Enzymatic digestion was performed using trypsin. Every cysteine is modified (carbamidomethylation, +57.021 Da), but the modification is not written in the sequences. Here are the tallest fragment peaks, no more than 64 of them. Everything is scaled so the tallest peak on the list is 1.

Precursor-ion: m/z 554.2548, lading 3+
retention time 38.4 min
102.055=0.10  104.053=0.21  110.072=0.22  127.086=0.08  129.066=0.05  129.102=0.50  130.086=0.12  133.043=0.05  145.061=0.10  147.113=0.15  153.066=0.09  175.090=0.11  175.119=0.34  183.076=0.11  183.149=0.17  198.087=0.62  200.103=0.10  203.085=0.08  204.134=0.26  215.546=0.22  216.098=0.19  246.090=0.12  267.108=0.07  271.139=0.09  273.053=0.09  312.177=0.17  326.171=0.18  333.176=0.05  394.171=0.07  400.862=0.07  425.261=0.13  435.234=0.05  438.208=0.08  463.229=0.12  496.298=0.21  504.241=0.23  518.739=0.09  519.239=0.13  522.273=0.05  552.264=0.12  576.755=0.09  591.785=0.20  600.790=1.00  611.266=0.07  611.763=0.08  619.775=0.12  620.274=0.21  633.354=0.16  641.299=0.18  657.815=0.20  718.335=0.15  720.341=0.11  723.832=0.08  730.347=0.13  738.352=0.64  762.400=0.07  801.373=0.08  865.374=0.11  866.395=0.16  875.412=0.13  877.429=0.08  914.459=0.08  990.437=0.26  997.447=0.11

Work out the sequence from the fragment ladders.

For the precursor at m/z 554.2548 in charge state 3+, the neutral mass is 1659.743 Da.

We read the y series from the C-terminus, starting from water plus a proton (19.018):
y1 147.113: +128.095 = K
y2 204.134: +57.021 = G
y3 333.176: +129.042 = E
y? 504.241: +171.065 = possibly G + N (order not shown)
y? 641.299: +137.058 = H
y? 738.352: +97.053 = P
y? 875.412: +137.060 = H
y? 990.437: +115.025 = D
From: last y ion; to: whole peptide (MH+); difference: 670.31 = residues not identified by this step

The b ladder begins at 1.007 (a proton) and is read from the N-terminus:
b2 145.061: +144.054 = possibly G + S (order not shown)
b3 216.098: +71.037 = A

The complement of y 990.437 lies 455.22 from b 216.098: residues not identified by this step

These steps get as far as {144.054}A{455.22}DHPH{171.065}EGK, leaving the gaps open.

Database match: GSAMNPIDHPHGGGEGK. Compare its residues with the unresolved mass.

- GS: calculated 144.053, observed 144.054
- MNPI: calculated 455.220, observed 455.22
- GGG: calculated 171.064, observed 171.065
Total: 1659.742 Da calculated, 1659.743 Da from the precursor.

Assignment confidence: very strong
Fragment assignments: {"Imm-E": 102.06, "Imm-M": 104.05, "Imm-H": 110.07, "y1-H2O": 129.10, "y1-NH3": 130.09, "b2": 145.06, "y1": 147.11, "AM-CO internal": 175.09, "b3-H2O": 198.09, "AM internal": 203.09, "y2": 204.13, "b3": 216.10, "MN internal": 246.09, "PID internal": 326.17, "y3": 333.18, "y9(2+)": 438.21, "PIDH internal": 463.23, "y6": 504.24, "y11(2+)": 552.26, "y12-H2O(2+)": 591.79, "y12(2+)": 600.79, "y7": 641.30, "y13(2+)": 657.82, "y8-H2O": 720.34, "y8": 738.35, "y9": 875.41, "y10": 990.44}